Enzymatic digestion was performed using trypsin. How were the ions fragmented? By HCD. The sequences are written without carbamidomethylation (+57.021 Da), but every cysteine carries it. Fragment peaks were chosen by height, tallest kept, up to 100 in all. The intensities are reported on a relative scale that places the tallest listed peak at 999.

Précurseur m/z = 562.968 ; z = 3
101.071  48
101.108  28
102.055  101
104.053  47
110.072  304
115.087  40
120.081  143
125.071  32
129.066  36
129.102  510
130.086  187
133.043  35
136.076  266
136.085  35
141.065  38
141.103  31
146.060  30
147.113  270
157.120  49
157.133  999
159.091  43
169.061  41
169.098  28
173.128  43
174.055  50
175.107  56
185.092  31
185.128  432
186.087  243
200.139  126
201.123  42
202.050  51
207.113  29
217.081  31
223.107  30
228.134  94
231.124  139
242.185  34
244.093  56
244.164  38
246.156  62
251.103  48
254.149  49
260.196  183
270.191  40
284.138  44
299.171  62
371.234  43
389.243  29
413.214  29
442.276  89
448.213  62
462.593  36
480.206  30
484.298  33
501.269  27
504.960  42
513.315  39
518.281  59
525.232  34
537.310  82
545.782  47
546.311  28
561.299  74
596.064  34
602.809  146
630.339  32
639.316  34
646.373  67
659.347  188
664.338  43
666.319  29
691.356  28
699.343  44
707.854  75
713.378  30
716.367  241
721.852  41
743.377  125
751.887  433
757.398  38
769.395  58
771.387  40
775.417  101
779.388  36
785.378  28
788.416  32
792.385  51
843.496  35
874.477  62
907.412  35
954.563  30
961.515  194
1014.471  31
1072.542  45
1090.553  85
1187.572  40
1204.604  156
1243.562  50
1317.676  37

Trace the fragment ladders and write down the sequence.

The neutral mass is 1685.882 Da for the 3+ precursor at m/z 562.968.

y ladder from the C-terminus, baseline water + proton = 19.018:
y1 147.113: +128.095 = K
y2 260.196: +113.083 = L/I
y3 389.243: +129.047 = E
y4 518.281: +129.038 = E
y5 646.373: +128.092 = K
y6 775.417: +129.044 = E
y7 874.477: +99.060 = V
y8 961.515: +87.038 = S
y9 1090.553: +129.038 = E
y10 1204.604: +114.051 = N
y11 1317.676: +113.072 = L/I
Step from the last y ion to MH+: 369.21 = an unassigned stretch

Partial sequence: [369.21]LNESVEKEELK. I and L are not distinguished.

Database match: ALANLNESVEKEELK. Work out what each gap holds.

Gap 369.21 -> ALAN (369.201)
The whole peptide comes to 1685.884 Da, against 1685.882 measured.

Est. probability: 0.99
Peaks accounted for: 101.108 immonium K; 102.055 immonium E; 129.102 y1-18; 130.086 y1-17; 147.113 y1; 157.133 a2; 185.128 b2; 186.087 AN internal; 200.139 NL-28 internal; 217.081 ES internal; 228.134 NL internal; 242.185 y2-18; 244.093 NE internal; 260.196 y2; 299.171 LAN internal; 389.243 y3; 413.214 ANLN internal; 518.281 y4; 545.782 y9(2+); 602.809 y10(2+); 646.373 y5; 659.347 y11(2+); 707.854 y12-17(2+); 716.367 y12(2+); 743.377 y13-17(2+); 751.887 y13(2+); 775.417 y6; 874.477 y7; 961.515 y8; 1072.542 y9-18; 1090.553 y9; 1187.572 y10-17; 1204.604 y10; 1317.676 y11